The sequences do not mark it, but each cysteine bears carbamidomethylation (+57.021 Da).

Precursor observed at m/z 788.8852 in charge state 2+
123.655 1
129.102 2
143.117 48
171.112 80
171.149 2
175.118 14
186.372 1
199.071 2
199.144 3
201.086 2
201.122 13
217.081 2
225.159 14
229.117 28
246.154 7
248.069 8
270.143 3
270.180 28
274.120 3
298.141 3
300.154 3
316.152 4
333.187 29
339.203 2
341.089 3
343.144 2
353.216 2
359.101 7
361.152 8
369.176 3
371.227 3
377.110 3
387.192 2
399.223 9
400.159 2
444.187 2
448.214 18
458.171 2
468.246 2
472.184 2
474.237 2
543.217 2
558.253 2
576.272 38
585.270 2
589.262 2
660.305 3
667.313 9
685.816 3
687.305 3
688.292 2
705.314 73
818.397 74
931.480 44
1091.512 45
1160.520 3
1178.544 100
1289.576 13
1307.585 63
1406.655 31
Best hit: AVVESCLLEQDSAR (firm, 99%)
Modified residues: only the fixed ones
Molecular formula: C64H109N19O25S
Mass error: -0.3 ppm
Backbone bonds with an ion: 12 of 13
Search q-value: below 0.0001
Protein match: Ankyrin repeat and SAM domain-containing protein 3 (Anks3, Q9CZK6)
Measured neutral mass: 1575.756 Da
Fragment ions:
m/z 143.117: a2+
m/z 171.112: b2+
m/z 171.149: internal VV-CO
m/z 175.118: y1+
m/z 199.071: internal ES-H2O
m/z 199.144: internal VV
m/z 201.122: internal VE-CO
m/z 217.081: internal ES
m/z 229.117: internal VE
m/z 246.154: y2+
m/z 248.069: internal SC
m/z 270.180: b3+
m/z 274.120: internal CL
m/z 298.141: internal VES-H2O
m/z 316.152: internal VES
m/z 333.187: y3+
m/z 343.144: internal SCL-H2O
m/z 359.101: internal ESC-H2O
m/z 361.152: internal SCL
m/z 371.227: a4+
m/z 377.110: internal ESC
m/z 399.223: b4+
m/z 448.214: y4+
m/z 468.246: b5-H2O+
m/z 474.237: internal SCLL
m/z 576.272: y5+
m/z 687.305: y6-H2O+
m/z 688.292: y6-NH3+
m/z 705.314: y6+
m/z 818.397: y7+
m/z 931.480: y8+
m/z 1091.512: y9+
m/z 1178.544: y10+
m/z 1289.576: y11-H2O+
m/z 1307.585: y11+
m/z 1406.655: y12+

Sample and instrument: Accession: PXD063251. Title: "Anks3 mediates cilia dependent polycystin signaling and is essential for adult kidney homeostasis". In terms of species, the sample is from Mus musculus. Conditions of this sample: strain: Pkd1 flox/flox; Pax8rtTA; TetOCre; material: primary kidney cell culture; extract: anti-Anks3 immunoprecipitate, 75 kDa gel band. Digested with trypsin. Instrument | Q Exactive Plus.